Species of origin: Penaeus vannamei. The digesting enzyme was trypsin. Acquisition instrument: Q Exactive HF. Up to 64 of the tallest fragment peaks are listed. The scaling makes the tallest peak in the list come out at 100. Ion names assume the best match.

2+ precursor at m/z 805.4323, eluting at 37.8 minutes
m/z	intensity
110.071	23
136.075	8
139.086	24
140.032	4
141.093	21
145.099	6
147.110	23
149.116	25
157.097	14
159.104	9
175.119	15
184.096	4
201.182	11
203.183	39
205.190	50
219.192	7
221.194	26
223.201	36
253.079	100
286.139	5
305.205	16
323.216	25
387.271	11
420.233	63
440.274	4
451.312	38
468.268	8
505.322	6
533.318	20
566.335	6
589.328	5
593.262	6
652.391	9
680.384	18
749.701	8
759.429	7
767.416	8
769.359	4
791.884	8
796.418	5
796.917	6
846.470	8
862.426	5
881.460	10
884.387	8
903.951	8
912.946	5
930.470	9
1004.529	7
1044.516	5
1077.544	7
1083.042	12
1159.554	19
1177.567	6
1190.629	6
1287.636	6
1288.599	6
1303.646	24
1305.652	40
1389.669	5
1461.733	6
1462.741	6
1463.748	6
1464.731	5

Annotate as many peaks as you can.
m/z 451.312: y1+ +K(itraq8)
m/z 566.335: y2+ +D
m/z 930.470: y5+ +SNY
m/z 1077.544: y6+ +F
m/z 1190.629: y7+ +L
m/z 420.233: b1+ +(itraq8)-D
m/z 533.318: b2+ +L
m/z 680.384: b3+ +F
m/z 767.416: b4+ +S
m/z 881.460: b5+ +N
m/z 1044.516: b6+ +Y
m/z 1159.554: b7+ +D
m/z 505.322: a2+
m/z 652.391: a3+
m/z 796.418: p-H2O++
m/z 796.917: p-NH3++
m/z 136.075: immonium Y

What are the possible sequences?
(itraq8)-DLFSNYDK(itraq8) (prob. 99%)